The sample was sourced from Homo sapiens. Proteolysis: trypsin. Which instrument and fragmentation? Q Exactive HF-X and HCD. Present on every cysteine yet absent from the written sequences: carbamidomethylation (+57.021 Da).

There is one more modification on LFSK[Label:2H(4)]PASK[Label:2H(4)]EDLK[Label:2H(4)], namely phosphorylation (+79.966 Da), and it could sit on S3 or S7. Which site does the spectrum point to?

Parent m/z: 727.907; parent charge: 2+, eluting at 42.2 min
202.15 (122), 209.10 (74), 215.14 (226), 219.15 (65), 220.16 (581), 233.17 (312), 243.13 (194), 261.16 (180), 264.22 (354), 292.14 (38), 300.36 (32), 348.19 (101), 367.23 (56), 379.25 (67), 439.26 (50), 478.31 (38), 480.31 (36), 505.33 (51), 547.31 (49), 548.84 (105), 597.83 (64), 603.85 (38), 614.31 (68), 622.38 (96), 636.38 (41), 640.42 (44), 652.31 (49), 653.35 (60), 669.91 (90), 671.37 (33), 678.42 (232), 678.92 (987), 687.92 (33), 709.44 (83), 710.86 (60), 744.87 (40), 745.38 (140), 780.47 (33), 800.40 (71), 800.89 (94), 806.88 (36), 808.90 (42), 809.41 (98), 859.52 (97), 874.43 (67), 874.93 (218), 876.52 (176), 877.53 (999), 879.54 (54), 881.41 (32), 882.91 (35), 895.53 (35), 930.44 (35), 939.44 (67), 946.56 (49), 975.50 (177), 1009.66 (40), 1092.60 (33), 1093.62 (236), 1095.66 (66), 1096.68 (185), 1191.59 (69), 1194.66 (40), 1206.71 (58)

Localized to S7: LFSK[Label:2H(4)]PAS[Phospho]K[Label:2H(4)]EDLK[Label:2H(4)]. It is S7, and not S3, that fits b3 at 348.19, b4 at 480.31 and y8 at 975.50.

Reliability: 0.99
Peak labels:
* 202.15 = internal-SK[Label:2H(4)]-H2O
* 220.16 = internal-SK[Label:2H(4)]
* 233.17 = a2
* 261.16 = b2
* 264.22 = y2
* 348.19 = b3
* 367.23 = internal-FSK[Label:2H(4)]
* 379.25 = y3
* 439.26 = y8-H3PO4^2
* 480.31 = b4
* 505.33 = y9-H3PO4^2
* 547.31 = b10-H3PO4^2
* 548.84 = y10-H3PO4^2
* 597.83 = y10^2
* 603.85 = b11-H3PO4^2
* 622.38 = y11-H3PO4^2
* 640.42 = y5
* 671.37 = y11^2
* 678.92 = precursor-H3PO4^2
* 709.44 = y6-H3PO4
* 780.47 = y7-H3PO4
* 877.53 = y8-H3PO4
* 975.50 = y8
* 1009.66 = y9-H3PO4
* 1093.62 = b10-H3PO4
* 1096.68 = y10-H3PO4
* 1191.59 = b10
* 1194.66 = y10
* 1206.71 = b11-H3PO4